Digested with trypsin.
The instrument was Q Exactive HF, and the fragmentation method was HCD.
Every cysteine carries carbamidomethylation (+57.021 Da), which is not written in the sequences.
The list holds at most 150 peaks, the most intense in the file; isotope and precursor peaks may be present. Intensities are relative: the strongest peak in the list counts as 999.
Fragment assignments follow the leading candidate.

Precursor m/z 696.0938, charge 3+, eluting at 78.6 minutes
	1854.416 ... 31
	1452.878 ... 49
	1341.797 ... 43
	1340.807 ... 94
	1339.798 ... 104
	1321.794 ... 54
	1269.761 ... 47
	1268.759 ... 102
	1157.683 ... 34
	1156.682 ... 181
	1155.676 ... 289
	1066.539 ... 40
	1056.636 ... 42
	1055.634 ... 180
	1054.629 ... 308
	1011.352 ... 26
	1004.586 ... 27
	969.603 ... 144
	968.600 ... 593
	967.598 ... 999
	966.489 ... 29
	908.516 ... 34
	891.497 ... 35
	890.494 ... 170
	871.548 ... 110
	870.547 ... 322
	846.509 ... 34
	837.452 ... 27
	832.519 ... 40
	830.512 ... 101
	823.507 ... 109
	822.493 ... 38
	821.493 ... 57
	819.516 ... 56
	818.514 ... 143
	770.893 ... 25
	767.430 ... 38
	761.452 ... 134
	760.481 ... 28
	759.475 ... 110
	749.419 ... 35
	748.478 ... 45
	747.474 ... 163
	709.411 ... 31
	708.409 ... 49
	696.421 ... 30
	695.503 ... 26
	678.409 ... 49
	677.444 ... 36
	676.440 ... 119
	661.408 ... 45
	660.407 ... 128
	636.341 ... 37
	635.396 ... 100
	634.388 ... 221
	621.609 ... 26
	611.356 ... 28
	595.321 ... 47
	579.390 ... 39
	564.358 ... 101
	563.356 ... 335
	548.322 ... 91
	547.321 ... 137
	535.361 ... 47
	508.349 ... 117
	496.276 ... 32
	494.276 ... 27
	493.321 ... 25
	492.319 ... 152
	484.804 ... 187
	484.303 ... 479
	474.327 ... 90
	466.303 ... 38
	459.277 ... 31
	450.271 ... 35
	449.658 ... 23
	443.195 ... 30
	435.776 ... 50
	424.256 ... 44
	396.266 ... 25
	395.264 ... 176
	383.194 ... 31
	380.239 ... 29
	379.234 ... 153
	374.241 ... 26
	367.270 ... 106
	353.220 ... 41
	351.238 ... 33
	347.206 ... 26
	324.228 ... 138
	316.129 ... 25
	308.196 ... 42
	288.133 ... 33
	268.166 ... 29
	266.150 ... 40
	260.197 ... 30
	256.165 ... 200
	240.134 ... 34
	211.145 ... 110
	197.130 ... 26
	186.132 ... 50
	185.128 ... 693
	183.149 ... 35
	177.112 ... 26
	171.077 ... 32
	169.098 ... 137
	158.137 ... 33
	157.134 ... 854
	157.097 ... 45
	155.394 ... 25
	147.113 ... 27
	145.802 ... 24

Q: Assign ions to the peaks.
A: 147.113 y1+ | 157.134 a2+ | 158.137 a2+ M+1 | 169.098 int(AP) | 183.149 int(PL-CO) | 185.128 b2+ | 186.132 b2+ M+1 | 211.145 int(PL) | 240.134 int(APA) | 256.165 b3+ | 260.197 y2+ | 266.150 int(PAP) | 288.133 int(WT) | 308.196 int(PPL) | 324.228 int(PLL) | 353.220 b4+ | 379.234 int(PAPL) | 380.239 int(PAPL) M+1 | 383.194 int(TSPP) | 395.264 int(APLL) | 396.266 int(APLL) M+1 | 424.256 b5+ | 435.776 y7++ | 474.327 y4+ | 484.303 y8++ | 484.804 y8++ M+1 | 492.319 int(PAPLL) | 493.321 int(PAPLL) M+1 | 494.276 int(PPLW) | 508.349 int(PLLAL) | 563.356 int(PAPLLA) | 564.358 int(PAPLLA) M+1 | 595.321 int(PPLWT) | 611.356 int(PLWTL) | 634.388 b7+ | 635.396 b7+ M+1 | 660.407 y5+ | 661.408 y5+ M+1 | 708.409 int(PPLWTL) | 709.411 int(PPLWTL) M+1 | 747.474 b8+ | 748.478 b8+ M+1 | 818.514 b9+ | 819.516 b9+ M+1 | 823.507 y15-NH3++ | 870.547 y7+ | 871.548 y7+ M+1 | 967.598 y8+ | 968.600 y8+ M+1 | 969.603 y8+ M+2 | 1054.629 y9+ | 1055.634 y9+ M+1 | 1056.636 y9+ M+2 | 1155.676 y10+ | 1156.682 y10+ M+1 | 1157.683 y10+ M+2 | 1268.759 y11+ | 1269.761 y11+ M+1 | 1321.794 y12-H2O+ | 1339.798 y12+ | 1340.807 y12+ M+1 | 1452.878 y13+

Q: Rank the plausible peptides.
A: AIAPAPLLALTSPPLWTLIK
Chance of being right: 99%